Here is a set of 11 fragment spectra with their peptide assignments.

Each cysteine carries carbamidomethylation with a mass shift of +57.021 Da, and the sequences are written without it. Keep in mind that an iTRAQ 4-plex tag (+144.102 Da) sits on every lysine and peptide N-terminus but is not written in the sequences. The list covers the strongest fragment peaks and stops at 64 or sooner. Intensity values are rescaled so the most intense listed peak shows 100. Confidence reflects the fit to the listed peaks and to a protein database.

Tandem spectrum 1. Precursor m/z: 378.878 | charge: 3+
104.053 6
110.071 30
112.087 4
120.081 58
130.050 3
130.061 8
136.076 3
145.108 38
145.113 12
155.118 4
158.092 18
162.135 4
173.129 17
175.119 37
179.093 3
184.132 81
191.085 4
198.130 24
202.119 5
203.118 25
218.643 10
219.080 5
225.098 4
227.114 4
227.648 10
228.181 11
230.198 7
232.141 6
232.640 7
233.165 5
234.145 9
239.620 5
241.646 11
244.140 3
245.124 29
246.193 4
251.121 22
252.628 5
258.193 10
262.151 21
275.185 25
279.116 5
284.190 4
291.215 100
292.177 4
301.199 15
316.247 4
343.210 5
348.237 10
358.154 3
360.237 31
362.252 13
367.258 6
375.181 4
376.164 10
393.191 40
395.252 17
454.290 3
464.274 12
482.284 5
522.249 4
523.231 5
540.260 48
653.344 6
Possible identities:
#1 LHSLFMSR | high
Chemical formula: C48[13C]3H83N14[15N]O12S; Bond coverage: 7 of 7; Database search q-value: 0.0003; Order not shown by the fragments: none
Assignments: y1 (175.119); y2 (262.151); y3 (393.191); y4 (540.260); y5 (653.344); b1 (258.193); b2 (395.252); b2^2 (198.130); b3 (482.284); b3^2 (241.646); y1-17 (158.092); y2-18 (244.140); y2-17 (245.124); y3-18 (375.181); y3-17 (376.164); y4-18 (522.249); y4-17 (523.231); b3-18 (464.274); b3-18^2 (232.640); a1 (230.198); a2 (367.258); a3 (454.290); internal-MS-28 (191.085); internal-MS (219.080); internal-HS (225.098); internal-FM-28 (251.121); internal-FM (279.116); Imm-M (104.053); Imm-H (110.071); Imm-R-17 (112.087); Imm-F (120.081); intact tag (145.108)

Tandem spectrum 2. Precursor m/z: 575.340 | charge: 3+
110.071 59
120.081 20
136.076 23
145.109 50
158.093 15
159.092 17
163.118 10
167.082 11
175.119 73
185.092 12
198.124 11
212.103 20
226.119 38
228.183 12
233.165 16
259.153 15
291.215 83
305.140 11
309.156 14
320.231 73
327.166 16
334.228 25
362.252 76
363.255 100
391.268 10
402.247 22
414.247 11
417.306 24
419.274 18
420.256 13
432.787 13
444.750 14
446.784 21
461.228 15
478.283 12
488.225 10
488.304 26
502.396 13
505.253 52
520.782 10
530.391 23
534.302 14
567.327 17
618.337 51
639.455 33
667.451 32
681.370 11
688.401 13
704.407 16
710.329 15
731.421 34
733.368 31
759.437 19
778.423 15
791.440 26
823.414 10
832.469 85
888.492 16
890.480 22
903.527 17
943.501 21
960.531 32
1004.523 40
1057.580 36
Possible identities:
#1 KIHPQTIISGWR | fairly high
Chemical formula: C74[13C]6H130N22[15N]2O18; Bond coverage: 9 of 11; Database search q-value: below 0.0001; Order not shown by the fragments: S9-W11
Assignments: y1 (175.119); y4 (505.253); y5 (618.337); y6 (731.421); y7 (832.469); y8 (960.531); y9 (1057.580); b1 (417.306); b2 (530.391); b3 (667.451); b3^2 (334.228); b5^2 (446.784); y1-17 (158.093); y4-17 (488.225); y8-17 (943.501); y9-17^2 (520.782); b6-18^2 (488.304); a2 (502.396); a3 (639.455); internal-PQ-28 (198.124); internal-PQ (226.119); internal-PQT-18 (309.156); internal-PQT (327.166); Imm-H (110.071); Imm-W (159.092); intact tag (145.109)

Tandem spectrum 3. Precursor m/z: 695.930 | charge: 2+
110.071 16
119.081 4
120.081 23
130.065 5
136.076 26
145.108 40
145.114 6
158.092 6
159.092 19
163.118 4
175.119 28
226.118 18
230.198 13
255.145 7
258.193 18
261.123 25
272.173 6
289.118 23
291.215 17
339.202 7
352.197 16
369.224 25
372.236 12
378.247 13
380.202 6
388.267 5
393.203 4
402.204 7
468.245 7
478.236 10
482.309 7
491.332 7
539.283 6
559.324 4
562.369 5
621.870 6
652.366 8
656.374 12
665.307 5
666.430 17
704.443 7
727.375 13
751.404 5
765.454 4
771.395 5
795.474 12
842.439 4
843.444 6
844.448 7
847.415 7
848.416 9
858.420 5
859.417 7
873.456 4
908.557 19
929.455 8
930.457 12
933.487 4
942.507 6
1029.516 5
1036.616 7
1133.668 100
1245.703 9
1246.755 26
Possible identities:
#1 LPQLEALLPPR | high
Chemical formula: C62[13C]3H111N16[15N]O16; Bond coverage: 9 of 10; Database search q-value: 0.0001; Order not shown by the fragments: A6-L7
Assignments: y1 (175.119); y2 (272.173); y3 (369.224); y4 (482.309); y6 (666.430); y7 (795.474); y8 (908.557); y9 (1036.616); y10 (1133.668); b1 (258.193); y1-17 (158.092); y2-17 (255.145); y3-17 (352.197); a1 (230.198); internal-PQL (339.202); internal-PQLE (468.245); internal-PQLEA (539.283); internal-PQLEAL (652.366); intact tag (145.108)

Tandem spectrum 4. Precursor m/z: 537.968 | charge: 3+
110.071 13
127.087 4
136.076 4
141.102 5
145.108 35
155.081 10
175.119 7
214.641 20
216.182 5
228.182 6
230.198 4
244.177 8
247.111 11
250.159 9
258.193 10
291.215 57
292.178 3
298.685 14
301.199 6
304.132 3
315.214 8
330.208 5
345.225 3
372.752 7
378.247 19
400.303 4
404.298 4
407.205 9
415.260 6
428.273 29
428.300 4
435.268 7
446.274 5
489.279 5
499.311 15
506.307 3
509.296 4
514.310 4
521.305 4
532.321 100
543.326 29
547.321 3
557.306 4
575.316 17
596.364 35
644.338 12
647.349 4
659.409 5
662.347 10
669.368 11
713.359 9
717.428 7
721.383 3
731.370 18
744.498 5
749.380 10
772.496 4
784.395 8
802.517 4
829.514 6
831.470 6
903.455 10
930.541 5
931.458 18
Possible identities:
#1 ISTESSPGLPAHK | high
Chemical formula: C65[13C]6H118N18[15N]2O22; Bond coverage: 11 of 12; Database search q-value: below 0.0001; Order not shown by the fragments: P7-G8
Assignments: y1 (291.215); y2 (428.273); y2^2 (214.641); y3 (499.311); y3^2 (250.159); y4 (596.364); y4^2 (298.685); b1 (258.193); b2 (345.225); b3 (446.274); b4 (575.316); b5 (662.347); b6 (749.380); b8 (903.455); b4-18 (557.306); b5-18 (644.338); b6-18 (731.370); a1 (230.198); a4 (547.321); a6 (721.383); internal-PG-28 (127.087); internal-PG (155.081); Imm-H (110.071); intact tag (145.108)

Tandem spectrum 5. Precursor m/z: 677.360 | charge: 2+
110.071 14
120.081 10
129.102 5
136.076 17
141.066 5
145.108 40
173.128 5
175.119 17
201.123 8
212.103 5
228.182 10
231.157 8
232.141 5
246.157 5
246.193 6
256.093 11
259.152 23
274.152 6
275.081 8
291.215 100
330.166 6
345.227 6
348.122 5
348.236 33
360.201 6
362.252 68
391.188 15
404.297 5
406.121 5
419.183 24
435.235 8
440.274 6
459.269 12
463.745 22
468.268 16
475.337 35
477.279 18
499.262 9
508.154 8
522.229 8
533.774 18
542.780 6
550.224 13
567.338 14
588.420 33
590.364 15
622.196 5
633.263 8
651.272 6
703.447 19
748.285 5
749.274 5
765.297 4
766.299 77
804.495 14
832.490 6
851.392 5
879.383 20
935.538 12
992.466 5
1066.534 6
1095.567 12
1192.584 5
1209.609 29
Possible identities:
#1 NCMTDLLAK | high
Chemical formula: C51[13C]6H100N14[15N]2O17S2; Bond coverage: 8 of 8; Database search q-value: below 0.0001; Order not shown by the fragments: none
Assignments: y1 (291.215); y2 (362.252); y3 (475.337); y4 (588.420); y5 (703.447); y6 (804.495); y7 (935.538); y7^2 (468.268); y8 (1095.567); b1 (259.152); b2 (419.183); b3 (550.224); b4 (651.272); b5 (766.299); b6 (879.383); b7 (992.466); y2-17 (345.227); y7-18^2 (459.269); b4-18 (633.263); b5-18 (748.285); b5-17 (749.274); a1 (231.157); a2 (391.188); a3 (522.229); a6 (851.392); internal-TDL (330.166); internal-MTD (348.122); internal-CMTD (508.154); intact tag (145.108)

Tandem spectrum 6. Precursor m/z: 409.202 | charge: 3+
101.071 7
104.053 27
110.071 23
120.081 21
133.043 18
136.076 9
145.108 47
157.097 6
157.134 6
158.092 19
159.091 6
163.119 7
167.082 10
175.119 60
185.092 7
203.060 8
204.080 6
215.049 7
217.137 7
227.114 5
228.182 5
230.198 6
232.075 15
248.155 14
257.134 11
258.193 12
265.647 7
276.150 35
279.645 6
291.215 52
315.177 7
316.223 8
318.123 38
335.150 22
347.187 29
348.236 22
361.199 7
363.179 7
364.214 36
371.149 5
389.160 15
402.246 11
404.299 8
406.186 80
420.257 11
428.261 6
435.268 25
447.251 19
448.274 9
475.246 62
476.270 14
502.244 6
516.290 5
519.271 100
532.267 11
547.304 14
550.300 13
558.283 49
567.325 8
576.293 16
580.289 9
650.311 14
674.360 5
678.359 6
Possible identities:
#1 MAQTMLACR | high
Chemical formula: C46[13C]3H88N15[15N]O14S3; Bond coverage: 8 of 8; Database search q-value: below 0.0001; Order not shown by the fragments: none
Assignments: y1 (175.119); y2 (335.150); y3 (406.186); y4 (519.271); y5 (650.311); b1 (276.150); b2 (347.187); b3 (475.246); b4 (576.293); y1-17 (158.092); y2-17 (318.123); y3-17 (389.160); y4-17 (502.244); b4-18 (558.283); a1 (248.155); a3 (447.251); internal-AC-28 (204.080); internal-AC (232.075); Imm-Q (101.071); Imm-M (104.053); Imm-C(cam) (133.043); intact tag (145.108)

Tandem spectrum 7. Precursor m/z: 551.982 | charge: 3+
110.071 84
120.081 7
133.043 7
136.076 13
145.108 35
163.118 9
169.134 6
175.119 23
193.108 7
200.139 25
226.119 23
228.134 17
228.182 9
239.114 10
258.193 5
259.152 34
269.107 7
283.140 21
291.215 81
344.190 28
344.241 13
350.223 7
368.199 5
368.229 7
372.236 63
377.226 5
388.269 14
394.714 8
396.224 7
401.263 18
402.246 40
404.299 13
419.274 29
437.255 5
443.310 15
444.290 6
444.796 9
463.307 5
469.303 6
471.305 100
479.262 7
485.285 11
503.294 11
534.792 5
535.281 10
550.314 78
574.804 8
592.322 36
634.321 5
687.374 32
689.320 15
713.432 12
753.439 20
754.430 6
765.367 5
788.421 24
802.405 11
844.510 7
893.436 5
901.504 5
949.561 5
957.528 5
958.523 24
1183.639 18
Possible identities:
#1 NIVPQGLTHMQK | high
Chemical formula: C67[13C]6H124N20[15N]2O19S; Bond coverage: 10 of 11; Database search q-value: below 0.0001; Order not shown by the fragments: P4-Q5
Assignments: y1 (291.215); y2 (419.274); y3 (550.314); y4 (687.374); y4^2 (344.190); y5 (788.421); y5^2 (394.714); y6 (901.504); y7 (958.523); y9 (1183.639); y9^2 (592.322); b1 (259.152); b2 (372.236); b3 (471.305); b6 (753.439); y2-18 (401.263); y2-17 (402.246); y8-18^2 (534.792); y8-17^2 (535.281); b8-18 (949.561); a2 (344.241); a3 (443.310); internal-PQ (226.119); internal-TH (239.114); internal-HM (269.107); internal-PQG (283.140); internal-PQGL (396.224); Imm-H (110.071); intact tag (145.108)

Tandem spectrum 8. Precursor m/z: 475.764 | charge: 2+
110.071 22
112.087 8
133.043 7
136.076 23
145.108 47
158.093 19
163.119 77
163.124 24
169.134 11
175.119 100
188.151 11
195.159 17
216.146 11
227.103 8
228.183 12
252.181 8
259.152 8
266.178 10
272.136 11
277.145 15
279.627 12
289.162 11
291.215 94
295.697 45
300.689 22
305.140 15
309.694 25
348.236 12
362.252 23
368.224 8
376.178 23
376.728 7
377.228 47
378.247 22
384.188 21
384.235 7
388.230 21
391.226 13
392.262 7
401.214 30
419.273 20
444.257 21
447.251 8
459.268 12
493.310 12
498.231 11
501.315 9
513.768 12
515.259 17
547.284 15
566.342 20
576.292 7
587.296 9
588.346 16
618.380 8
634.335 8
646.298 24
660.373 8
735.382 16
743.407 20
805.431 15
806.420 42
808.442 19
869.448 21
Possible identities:
#1 ATMQTVR | fairly high
Chemical formula: C36[13C]3H71N12[15N]O12S; Bond coverage: 4 of 6; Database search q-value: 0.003; Order not shown by the fragments: M3-Q4, T5-V6
Assignments: y1 (175.119); y5 (634.335); y6 (735.382); b1 (216.146); b4 (576.292); y1-17 (158.093); a1 (188.151); Imm-R-17 (112.087); intact tag (145.108)

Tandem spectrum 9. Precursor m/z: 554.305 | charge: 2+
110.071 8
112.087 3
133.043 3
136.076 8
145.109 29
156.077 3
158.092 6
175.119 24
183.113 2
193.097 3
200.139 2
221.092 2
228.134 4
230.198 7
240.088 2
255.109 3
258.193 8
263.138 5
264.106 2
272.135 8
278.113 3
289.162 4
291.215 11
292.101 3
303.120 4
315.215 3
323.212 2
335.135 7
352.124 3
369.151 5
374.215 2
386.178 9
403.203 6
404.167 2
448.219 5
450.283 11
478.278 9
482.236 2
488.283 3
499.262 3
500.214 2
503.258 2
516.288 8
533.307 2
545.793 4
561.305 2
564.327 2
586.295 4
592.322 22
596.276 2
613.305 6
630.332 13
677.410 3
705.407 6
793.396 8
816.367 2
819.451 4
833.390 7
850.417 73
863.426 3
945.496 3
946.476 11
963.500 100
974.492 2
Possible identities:
#1 LGYNLNNR | high
Chemical formula: C45[13C]3H78N15[15N]O14; Bond coverage: 7 of 7; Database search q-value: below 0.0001; Order not shown by the fragments: none
Assignments: y1 (175.119); y2 (289.162); y3 (403.203); y4 (516.288); y5 (630.332); y6 (793.396); y7 (850.417); b1 (258.193); b2 (315.215); b3 (478.278); b4 (592.322); b5 (705.407); b6 (819.451); y1-17 (158.092); y2-17 (272.135); y3-17 (386.178); y4-17 (499.262); y5-17 (613.305); y7-17 (833.390); a1 (230.198); a3 (450.283); a4 (564.327); a5 (677.410); precursor-17^2 (545.793); internal-GY-28 (193.097); internal-NL-28 (200.139); internal-GY (221.092); internal-NL (228.134); internal-YN (278.113); internal-GYN (335.135); internal-GYNL (448.219); Imm-R-17 (112.087); Imm-Y (136.076); intact tag (145.109)

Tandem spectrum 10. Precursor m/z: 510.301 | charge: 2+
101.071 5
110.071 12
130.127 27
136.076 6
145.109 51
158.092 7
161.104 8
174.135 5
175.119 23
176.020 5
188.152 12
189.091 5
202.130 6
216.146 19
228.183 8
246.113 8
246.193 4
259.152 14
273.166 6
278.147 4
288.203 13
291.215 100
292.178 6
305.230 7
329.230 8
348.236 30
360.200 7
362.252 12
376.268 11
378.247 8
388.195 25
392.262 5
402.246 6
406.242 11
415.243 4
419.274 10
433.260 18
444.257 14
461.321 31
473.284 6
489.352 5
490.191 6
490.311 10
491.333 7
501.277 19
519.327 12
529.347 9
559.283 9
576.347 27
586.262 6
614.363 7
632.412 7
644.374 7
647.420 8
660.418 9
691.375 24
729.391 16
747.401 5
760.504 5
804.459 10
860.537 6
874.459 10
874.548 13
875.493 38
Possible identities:
#1 GGELLDK | high
Chemical formula: C39[13C]6H78N10[15N]2O14; Bond coverage: 6 of 6; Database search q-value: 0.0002; Order not shown by the fragments: none
Assignments: y1 (291.215); y2 (406.242); y3 (519.327); y4 (632.412); b1 (202.130); b2 (259.152); b3 (388.195); b4 (501.277); b5 (614.363); b6 (729.391); a1 (174.135); a3 (360.200); a4 (473.284); intact tag (145.109)

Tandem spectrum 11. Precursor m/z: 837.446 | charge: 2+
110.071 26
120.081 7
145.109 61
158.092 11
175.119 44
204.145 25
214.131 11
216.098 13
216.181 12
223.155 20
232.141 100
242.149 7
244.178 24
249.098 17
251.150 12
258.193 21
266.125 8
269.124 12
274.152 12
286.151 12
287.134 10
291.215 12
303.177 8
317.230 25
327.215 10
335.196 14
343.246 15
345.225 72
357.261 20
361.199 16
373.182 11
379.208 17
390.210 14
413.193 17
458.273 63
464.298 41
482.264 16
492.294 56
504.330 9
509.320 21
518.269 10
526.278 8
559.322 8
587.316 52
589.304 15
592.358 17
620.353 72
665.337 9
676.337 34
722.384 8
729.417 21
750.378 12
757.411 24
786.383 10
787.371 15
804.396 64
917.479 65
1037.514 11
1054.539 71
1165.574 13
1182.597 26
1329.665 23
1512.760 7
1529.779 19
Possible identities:
#1 SIFQHIQSAQSQR | high
Chemical formula: C69[13C]3H116N23[15N]O22; Bond coverage: 12 of 12; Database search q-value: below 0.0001; Order not shown by the fragments: none
Assignments: y1 (175.119); y2 (303.177); y3 (390.210); y4 (518.269); y5 (589.304); y6 (676.337); y7 (804.396); y8 (917.479); y9 (1054.539); y10 (1182.597); y11 (1329.665); y11^2 (665.337); b1 (232.141); b2 (345.225); b3 (492.294); b4 (620.353); b5 (757.411); y1-17 (158.092); y2-17 (286.151); y3-17 (373.182); y7-18 (786.383); y7-17 (787.371); y9-17 (1037.514); y10-17 (1165.574); b2-18 (327.215); a1 (204.145); a2 (317.230); a3 (464.298); a4 (592.358); a5 (729.417); internal-QS (216.098); internal-HI-28 (223.155); internal-IQ (242.149); internal-HI (251.150); internal-QH (266.125); internal-QSA-18 (269.124); internal-QSA (287.134); internal-QHI (379.208); internal-FQH (413.193); internal-IFQH (526.278); Imm-H (110.071); Imm-F (120.081); intact tag (145.109)

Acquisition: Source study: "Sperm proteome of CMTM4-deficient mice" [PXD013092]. The biological material was derived from Mus musculus. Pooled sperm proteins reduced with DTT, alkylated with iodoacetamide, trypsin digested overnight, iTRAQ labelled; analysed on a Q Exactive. Experimental condition: material: sperm; itraq mix: Cmtm4 knockout and wild type. Enzymatic digestion was performed using trypsin. The mass spectrometer used for acquisition was Q Exactive.